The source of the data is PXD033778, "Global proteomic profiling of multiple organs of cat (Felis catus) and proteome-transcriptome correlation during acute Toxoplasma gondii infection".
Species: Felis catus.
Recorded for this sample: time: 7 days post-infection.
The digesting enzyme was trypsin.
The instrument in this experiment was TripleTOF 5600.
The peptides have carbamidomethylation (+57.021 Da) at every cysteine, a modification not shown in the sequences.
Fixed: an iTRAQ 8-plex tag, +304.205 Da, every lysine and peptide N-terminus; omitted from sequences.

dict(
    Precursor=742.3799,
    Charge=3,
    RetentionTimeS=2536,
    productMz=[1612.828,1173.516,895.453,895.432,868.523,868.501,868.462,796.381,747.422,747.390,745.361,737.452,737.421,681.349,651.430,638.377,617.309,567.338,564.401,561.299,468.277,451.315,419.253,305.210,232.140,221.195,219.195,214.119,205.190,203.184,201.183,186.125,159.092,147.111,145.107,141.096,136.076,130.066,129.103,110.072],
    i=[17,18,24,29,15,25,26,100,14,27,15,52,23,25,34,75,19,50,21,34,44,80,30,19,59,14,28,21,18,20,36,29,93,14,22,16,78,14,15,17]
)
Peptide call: NFDDVYDSWQSIK
Confidence in the match: high
PTMs: only the fixed ones
Formula: C87[13C]14H149N23[15N]2O31
Precursor mass error: -3.7 ppm
Explained intensity: 41%
Bond coverage: 7 of 12
Protein match: Alpha-galactosidase (GLA, A0ABI7Y955)
Position in protein: 233-245
Taxon: Felis catus
Fragment ions: 136.076 -> Imm-Y; 159.092 -> Imm-W; 305.210 -> tag ion; 419.253 -> b1; 451.315 -> y1; 564.401 -> y2; 651.430 -> y3; 681.349 -> b3; 796.381 -> b4; 895.432 -> y12-17^2; 895.453 -> b5